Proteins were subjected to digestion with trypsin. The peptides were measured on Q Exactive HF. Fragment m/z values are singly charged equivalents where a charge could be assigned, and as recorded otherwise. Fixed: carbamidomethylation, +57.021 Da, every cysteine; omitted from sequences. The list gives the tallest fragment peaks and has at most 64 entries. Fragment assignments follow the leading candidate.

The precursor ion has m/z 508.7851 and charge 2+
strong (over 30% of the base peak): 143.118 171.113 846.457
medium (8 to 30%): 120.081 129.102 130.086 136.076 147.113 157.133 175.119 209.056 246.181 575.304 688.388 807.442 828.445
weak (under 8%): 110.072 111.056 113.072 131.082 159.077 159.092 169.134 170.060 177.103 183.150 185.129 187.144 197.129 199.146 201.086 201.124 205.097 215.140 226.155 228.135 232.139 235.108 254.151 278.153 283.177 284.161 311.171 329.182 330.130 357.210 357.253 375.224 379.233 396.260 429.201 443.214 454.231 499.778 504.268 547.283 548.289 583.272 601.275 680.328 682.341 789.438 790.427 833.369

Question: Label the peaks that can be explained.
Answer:
147.11 y1 +K
246.18 y2 +V
375.22 y3 +E
504.27 y4 +E
575.30 y5 +A
688.39 y6 +I
789.44 y7 +T
846.46 y8 +G
171.11 b2 +GL
228.14 b3 +G
329.18 b4 +T
129.10 y1-H2O
130.09 y1-NH3
357.21 y3-H2O
828.45 y8-H2O
311.17 b4-H2O
143.12 a2
499.78 precursor-H2O²⁺
131.08 GT-CO internal
157.13 IA-CO internal
159.08 GT internal
185.13 IA internal
187.14 TI-CO internal
197.13 TI-H2O internal
201.09 AE internal
215.14 TI internal
330.13 AEE internal
429.20 AEEV internal
443.21 IAEE internal

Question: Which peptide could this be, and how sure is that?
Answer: GLGTIAEEVK
P(correct): 0.99

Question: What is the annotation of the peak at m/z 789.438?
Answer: What appears at m/z 789.438 is y7, namely the last 7 residues (TIAEEVK), charge 1+.

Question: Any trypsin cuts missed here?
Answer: Count: 0.

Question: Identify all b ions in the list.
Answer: b2, b3 and b4.